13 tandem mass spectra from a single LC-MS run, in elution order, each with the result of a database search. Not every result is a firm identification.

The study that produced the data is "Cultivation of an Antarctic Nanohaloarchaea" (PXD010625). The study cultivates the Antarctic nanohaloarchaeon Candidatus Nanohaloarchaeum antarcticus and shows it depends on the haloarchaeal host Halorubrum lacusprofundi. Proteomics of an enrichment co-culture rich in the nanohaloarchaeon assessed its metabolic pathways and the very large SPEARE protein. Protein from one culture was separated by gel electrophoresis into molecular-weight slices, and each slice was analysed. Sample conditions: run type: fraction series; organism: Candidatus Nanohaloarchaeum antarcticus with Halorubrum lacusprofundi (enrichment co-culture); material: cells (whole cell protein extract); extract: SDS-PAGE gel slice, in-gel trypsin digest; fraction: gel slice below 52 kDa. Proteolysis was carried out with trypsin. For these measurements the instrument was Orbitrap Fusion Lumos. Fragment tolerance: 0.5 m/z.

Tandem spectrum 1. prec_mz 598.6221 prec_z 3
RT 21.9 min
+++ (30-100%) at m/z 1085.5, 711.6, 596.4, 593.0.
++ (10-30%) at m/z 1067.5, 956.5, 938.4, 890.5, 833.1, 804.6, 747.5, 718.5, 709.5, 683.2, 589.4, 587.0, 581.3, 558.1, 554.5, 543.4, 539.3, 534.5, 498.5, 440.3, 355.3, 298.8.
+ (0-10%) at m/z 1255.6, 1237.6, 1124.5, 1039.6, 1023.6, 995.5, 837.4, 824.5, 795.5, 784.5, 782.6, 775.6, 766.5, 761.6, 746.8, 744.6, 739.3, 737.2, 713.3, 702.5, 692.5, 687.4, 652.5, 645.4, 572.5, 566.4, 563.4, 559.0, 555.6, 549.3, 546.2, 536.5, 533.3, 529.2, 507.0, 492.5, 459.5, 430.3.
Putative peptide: EGDAPRESNEIGVH[Carbamidomethyl]AR
Posterior probability: 70%
Could also be: something unlisted (30%)
Observed mass: 1792.844 Da
Assigned peaks:
precursor-H2O+++: 593.0
y5: 596.4
b10: 1085.5
y12++: 711.6
b10-H2O: 1067.5
y4: 539.3
y15++: 833.1
y14++: 804.6
y6: 709.5
b9-H2O: 938.4
b10-H2O++: 534.5
y6++ or b4-H2O: 355.3
y3: 440.3
y13+++: 498.5
b9: 956.5
y5++: 298.8
b10++: 543.4
y13++: 746.8
y12-H2O++: 702.5
y6-NH3: 692.5
b12: 1255.6
b12-H2O: 1237.6
y9: 1039.6
y14-H2O++: 795.5

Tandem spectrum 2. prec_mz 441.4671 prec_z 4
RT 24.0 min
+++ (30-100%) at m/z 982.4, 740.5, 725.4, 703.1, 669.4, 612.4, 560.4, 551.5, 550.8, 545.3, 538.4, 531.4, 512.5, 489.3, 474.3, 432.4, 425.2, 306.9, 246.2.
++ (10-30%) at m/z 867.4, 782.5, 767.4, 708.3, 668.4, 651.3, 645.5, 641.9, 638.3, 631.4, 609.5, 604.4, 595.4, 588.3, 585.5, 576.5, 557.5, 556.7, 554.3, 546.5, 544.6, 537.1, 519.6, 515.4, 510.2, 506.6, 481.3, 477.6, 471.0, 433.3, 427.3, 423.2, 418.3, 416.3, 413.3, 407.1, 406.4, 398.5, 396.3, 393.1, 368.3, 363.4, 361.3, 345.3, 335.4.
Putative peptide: unassigned
Observed mass: 1761.839 Da

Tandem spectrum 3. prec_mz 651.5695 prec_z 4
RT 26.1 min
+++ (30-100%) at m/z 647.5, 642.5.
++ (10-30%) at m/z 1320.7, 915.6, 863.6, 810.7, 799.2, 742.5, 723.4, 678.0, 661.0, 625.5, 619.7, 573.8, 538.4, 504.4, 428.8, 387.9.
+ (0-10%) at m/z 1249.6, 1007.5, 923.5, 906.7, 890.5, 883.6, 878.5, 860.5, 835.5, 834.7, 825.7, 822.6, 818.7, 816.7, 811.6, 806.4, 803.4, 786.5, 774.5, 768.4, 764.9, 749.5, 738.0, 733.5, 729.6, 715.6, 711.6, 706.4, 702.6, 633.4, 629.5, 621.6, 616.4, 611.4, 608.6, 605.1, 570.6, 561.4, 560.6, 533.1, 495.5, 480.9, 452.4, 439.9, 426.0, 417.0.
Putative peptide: [Carbamidomethyl]-EGDLRLHELEAHADADTAAEARR
Posterior probability: 35%
Could also be: EGD[Carbamidomethyl]LRLHELEAHADADTAAEARR (15%); E[Carbamidomethyl]GDLRLHELEAHADADTAAEARR (10%); EGDLRLH[Carbamidomethyl]ELEAHADADTAAEARR (10%); something unlisted (30%)
Positional isomers that this scan does not fully resolve.
Observed mass: 2602.249 Da
Assigned peaks under the best match:
precursor-H2O++++: 647.5
y12++: 642.5
y11++: 573.8
y14++: 742.5
y13++: 678.0
y15++: 799.2
b10++: 625.5
b8++: 504.4
b6-H2O: 723.4
y12+++: 428.8
y7++: 387.9
b11++: 661.0
y16++: 863.6
b16++: 915.6
b22+++: 810.7
b11: 1320.7
y10++: 538.4
y13+++: 452.4
b10: 1249.6
y15+++: 533.1
y14+++ or b8-H2O++: 495.5
b12++: 729.6
b8: 1007.5
b7: 878.5
y7: 774.5
b7++: 439.9
b5-NH3: 611.4
b14++: 822.6
b13++: 764.9

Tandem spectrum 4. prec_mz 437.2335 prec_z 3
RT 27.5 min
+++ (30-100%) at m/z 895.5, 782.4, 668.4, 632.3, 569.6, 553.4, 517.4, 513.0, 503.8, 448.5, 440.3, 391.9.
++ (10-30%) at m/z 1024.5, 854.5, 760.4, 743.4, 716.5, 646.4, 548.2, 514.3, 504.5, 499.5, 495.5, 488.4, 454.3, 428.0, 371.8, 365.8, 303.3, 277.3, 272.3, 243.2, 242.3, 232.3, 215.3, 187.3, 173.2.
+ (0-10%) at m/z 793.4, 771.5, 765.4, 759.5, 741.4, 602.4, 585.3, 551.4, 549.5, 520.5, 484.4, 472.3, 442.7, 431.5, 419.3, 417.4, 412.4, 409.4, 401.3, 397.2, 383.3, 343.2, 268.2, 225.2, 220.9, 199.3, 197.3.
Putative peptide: none found
Observed mass: 1308.679 Da

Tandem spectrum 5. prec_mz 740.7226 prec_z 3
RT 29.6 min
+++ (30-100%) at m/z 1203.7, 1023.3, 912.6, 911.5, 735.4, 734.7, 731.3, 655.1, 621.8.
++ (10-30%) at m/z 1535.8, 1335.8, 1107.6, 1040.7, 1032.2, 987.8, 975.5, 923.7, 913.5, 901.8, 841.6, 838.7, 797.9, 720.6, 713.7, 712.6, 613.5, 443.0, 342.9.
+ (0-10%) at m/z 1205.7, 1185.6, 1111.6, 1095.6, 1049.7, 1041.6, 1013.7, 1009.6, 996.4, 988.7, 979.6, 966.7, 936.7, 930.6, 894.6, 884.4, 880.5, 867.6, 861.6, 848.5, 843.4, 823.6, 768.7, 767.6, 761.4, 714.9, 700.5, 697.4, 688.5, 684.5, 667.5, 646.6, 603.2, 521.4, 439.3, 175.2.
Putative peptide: NLEGIRIDPVVEAEHESRR selected as M+1
Posterior probability: 99%
Could also be: -
Molecular formula: C93H155N31O32; Monoisotopic mass: 2218.1454 Da; Share of listed intensity explained: 42%; Observed mass: 2219.146 Da (M+1 peak)
Assigned peaks:
b8: 911.5
y11++: 655.1
precursor-H2O+++: 734.7
b8 M+1: 912.6
y16+++: 621.8
b18++: 1023.3
y12++: 712.6
y17-H2O++: 987.8
b14: 1535.8
y7++: 443.0
b16++: 901.8
b10: 1107.6
b12: 1335.8
y7-NH3: 867.6
y17++ or y8-NH3: 996.4
y5: 684.5
y1: 175.2
y8: 1013.7
y9-NH3: 1095.6
y7: 884.4

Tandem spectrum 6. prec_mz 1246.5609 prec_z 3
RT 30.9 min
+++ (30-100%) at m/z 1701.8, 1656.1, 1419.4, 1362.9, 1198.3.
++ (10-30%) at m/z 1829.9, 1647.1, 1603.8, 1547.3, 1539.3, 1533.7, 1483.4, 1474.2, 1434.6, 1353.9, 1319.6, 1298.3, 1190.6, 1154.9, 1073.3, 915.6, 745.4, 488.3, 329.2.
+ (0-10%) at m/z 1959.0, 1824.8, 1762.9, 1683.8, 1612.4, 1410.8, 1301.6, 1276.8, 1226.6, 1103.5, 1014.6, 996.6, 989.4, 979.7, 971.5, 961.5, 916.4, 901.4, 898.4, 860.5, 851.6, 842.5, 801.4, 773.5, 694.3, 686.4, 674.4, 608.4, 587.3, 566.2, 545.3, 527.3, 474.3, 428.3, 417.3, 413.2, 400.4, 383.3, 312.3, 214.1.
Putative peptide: no reliable match
Observed mass: 3736.661 Da

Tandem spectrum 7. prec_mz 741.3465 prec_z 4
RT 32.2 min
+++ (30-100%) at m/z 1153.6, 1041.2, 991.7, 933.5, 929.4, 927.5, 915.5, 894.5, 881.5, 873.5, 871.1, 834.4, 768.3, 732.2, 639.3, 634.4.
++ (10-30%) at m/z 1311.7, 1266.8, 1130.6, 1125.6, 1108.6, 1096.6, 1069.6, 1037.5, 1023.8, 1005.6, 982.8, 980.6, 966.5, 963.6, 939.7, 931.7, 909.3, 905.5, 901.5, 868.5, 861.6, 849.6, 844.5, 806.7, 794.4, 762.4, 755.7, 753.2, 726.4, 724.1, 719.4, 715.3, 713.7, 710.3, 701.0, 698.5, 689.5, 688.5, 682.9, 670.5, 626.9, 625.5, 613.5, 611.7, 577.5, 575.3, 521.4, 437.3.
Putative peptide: AYAHTHDTRDAGVDTELAGVLEYEDGR selected as M+1
Posterior probability: 99%
Could also be: -
Molecular formula: C125H189N37O47; Monoisotopic mass: 2960.3537 Da; Share of listed intensity explained: 34%; Observed mass: 2961.357 Da (M+1 peak)
Assigned peaks:
b16++: 871.1
b19++: 991.7
b21+++: 732.2
b17++: 927.5
y7: 881.5
y6: 768.3
y5: 639.3
b20++: 1041.2
y9: 1037.5
y13++: 726.4
b15++ or y22+++: 806.7
b13++: 698.5
y10: 1108.6
y8: 980.6

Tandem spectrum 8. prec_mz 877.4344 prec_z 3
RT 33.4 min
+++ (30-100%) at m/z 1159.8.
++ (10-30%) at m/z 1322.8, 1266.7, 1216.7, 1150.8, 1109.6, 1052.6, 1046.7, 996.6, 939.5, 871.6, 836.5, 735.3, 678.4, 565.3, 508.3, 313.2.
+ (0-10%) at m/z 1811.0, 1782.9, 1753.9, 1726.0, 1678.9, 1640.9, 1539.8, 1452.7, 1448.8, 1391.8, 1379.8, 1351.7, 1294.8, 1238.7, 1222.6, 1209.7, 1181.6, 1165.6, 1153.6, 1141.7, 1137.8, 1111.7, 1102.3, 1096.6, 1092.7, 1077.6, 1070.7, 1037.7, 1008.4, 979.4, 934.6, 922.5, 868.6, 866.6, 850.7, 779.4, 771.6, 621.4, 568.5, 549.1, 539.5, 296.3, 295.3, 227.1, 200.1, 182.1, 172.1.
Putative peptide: no confident match
Observed mass: 2629.281 Da

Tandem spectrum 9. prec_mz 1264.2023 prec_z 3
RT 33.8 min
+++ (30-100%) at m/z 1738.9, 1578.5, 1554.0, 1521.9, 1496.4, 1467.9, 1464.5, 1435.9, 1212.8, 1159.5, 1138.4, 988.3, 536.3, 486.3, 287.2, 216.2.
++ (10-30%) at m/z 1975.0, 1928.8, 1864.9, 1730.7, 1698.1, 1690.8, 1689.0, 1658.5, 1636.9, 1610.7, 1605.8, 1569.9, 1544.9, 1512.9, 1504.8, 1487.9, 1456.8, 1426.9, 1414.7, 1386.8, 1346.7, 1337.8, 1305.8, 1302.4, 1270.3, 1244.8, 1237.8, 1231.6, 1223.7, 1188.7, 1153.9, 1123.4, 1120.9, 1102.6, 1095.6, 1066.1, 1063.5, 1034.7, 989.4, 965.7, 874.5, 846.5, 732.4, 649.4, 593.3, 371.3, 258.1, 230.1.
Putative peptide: SAGVPC[Carbamidomethyl]LDGPYADIEDSDGFRE[Carbamidomethyl]SAENANM[Oxidation]IGC[Carbamidomethyl]DGK
Posterior probability: 15%
Could also be: SAGVPC[Carbamidomethyl]LDGPYADIEDSDGFRESAE[Carbamidomethyl]NANM[Oxidation]IGC[Carbamidomethyl]DGK (15%); SAGVPC[Carbamidomethyl]LDGPYADIEDSDGFRESAENANM[Oxidation]IGC[Carbamidomethyl]D[Carbamidomethyl]GK (5%); something unlisted (65%)
Positional isomers that this scan does not fully resolve.
Observed mass: 3789.585 Da
Assigned peaks under the best match:
y27++: 1496.4
y31++: 1738.9
y31+++: 1159.5
y28++: 1554.0
b3: 216.2
y26++: 1467.9
y5: 536.3
y22++: 1244.8
y29++: 1610.7
y23++: 1302.4
y24++: 1337.8
y19++: 1066.1
y17: 1928.8
y6: 649.4
y10: 1095.6
y20++: 1123.4
b17++: 874.5

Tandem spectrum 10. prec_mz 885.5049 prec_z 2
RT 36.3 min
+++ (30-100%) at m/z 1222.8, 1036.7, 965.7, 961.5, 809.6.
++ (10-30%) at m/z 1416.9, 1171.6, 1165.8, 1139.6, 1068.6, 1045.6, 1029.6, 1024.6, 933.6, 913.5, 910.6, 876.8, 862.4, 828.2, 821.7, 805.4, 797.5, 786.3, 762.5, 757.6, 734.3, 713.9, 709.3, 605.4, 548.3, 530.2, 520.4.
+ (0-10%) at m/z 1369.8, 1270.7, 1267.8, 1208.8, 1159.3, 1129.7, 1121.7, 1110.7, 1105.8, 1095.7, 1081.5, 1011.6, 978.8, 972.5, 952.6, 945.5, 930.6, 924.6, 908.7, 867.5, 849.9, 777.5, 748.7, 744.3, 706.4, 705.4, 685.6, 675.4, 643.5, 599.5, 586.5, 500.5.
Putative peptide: none found
Observed mass: 1768.995 Da

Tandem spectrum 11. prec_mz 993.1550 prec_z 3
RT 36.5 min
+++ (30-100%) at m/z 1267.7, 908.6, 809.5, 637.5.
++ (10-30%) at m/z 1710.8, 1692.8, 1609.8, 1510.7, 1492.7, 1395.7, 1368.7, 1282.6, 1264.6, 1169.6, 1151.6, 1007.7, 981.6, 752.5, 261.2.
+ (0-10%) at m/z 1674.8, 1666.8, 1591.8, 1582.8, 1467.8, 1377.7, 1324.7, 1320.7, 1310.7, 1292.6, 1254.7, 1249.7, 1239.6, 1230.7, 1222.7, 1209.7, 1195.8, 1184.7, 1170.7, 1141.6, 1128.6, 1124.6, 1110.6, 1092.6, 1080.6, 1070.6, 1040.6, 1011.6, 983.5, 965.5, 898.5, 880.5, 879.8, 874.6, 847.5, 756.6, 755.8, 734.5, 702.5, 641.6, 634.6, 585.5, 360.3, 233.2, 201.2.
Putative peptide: EAAEETTNHGELLDVTPYVVGN[Deamidated]SVYLR
Posterior probability: 98%
Could also be: -
Molecular formula: C130H201N33O47; Monoisotopic mass: 2976.4353 Da; Precursor error: +2.7 ppm; Share of listed intensity explained: 73%; Observed mass: 2976.443 Da
Assigned peaks:
y11: 1267.7
y7: 809.5
y8: 908.6
y5: 637.5
b14: 1510.7
y9: 1007.7
b11: 1169.6
b16-H2O: 1692.8
b12: 1282.6
y12: 1368.7
y6: 752.5
b13: 1395.7
b16: 1710.8
b15: 1609.8
b14-H2O: 1492.7
b11-H2O: 1151.6
b12-H2O: 1264.6
y10: 1170.7
y14: 1582.8
b9: 983.5
y11++: 634.6
b10: 1040.6
y11-H2O: 1249.7
b13-H2O: 1377.7
y13: 1467.8
b14++: 755.8
a12: 1254.7
b15-H2O: 1591.8
a11: 1141.6
b9-H2O: 965.5
b2: 201.2
b11++: 585.5

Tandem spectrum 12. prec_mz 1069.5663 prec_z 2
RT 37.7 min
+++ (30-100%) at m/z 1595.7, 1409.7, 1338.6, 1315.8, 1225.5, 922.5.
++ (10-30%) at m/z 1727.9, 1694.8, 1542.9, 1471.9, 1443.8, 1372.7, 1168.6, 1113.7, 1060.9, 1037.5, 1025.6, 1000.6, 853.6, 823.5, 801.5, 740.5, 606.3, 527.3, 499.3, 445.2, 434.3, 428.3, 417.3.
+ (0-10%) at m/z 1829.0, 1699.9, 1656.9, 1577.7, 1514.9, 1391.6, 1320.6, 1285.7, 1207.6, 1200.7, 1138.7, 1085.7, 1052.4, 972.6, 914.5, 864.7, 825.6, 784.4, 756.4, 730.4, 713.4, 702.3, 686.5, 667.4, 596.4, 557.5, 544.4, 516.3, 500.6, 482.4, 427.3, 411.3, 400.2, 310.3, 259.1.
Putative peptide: RVD[Carbamidomethyl]QALLFISDGVANATYK
Posterior probability: 45%
Could also be: [Carbamidomethyl]-RVDQALLFISDGVANATYK (20%); something unlisted (35%)
Positional isomers that this scan does not fully resolve.
Observed mass: 2137.118 Da
Assigned peaks under the best match:
b11: 1315.8
b8: 1000.6
b9: 1113.7
b7: 853.6
precursor-H2O++: 1060.9
b3: 428.3
b12: 1372.7
b14: 1542.9
b13: 1471.9
y8: 823.5
a13: 1443.8
b6: 740.5
y10: 1025.6
b16: 1727.9
y3 or b3-NH3: 411.3
a9: 1085.7
y6: 667.4
b16++: 864.7
y5: 596.4
b9++: 557.5
b15: 1656.9
y2: 310.3
b10: 1200.7
y12: 1285.7
y11: 1138.7
y4: 482.4
b17: 1829.0
a14: 1514.9
a8: 972.6
a7: 825.6
a3: 400.2
y14++: 756.4

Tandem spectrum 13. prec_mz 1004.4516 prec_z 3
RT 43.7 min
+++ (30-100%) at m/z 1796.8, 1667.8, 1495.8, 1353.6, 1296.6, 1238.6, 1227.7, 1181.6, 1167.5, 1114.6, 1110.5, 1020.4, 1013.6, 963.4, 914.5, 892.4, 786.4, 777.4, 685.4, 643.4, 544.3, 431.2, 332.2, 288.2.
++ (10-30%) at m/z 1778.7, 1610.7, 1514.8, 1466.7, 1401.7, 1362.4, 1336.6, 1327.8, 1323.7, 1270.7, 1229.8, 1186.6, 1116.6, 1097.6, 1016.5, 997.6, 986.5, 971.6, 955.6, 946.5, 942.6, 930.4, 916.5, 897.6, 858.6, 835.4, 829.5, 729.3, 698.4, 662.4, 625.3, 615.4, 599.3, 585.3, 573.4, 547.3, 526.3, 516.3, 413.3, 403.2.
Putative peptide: TDDVLVTADWVESNLDAFQDDDSD[Carbamidomethyl]LR
Posterior probability: 40%
Could also be: TDDVLVTADWVESNLDAFQDDD[Carbamidomethyl]SDLR (25%); TDDVLVTADWVESNLDAFQDD[Carbamidomethyl]DSDLR (5%); something unlisted (30%)
Positional isomers that this scan does not fully resolve.
Observed mass: 3010.333 Da
Assigned peaks under the best match:
y11: 1353.6
y9: 1167.5
y10: 1238.6
y8: 1020.4
y7: 892.4
b5: 544.3
b3: 332.2
y15: 1796.8
y2: 288.2
y6: 777.4
b4: 431.2
b6: 643.4
y14: 1667.8
b10: 1116.6
y5: 662.4
b5-H2O: 526.3
y12: 1466.7
a4: 403.2
a5: 516.3
y4: 547.3
b6-H2O: 625.3
b4-H2O: 413.3
b9: 930.4
y11-NH3: 1336.6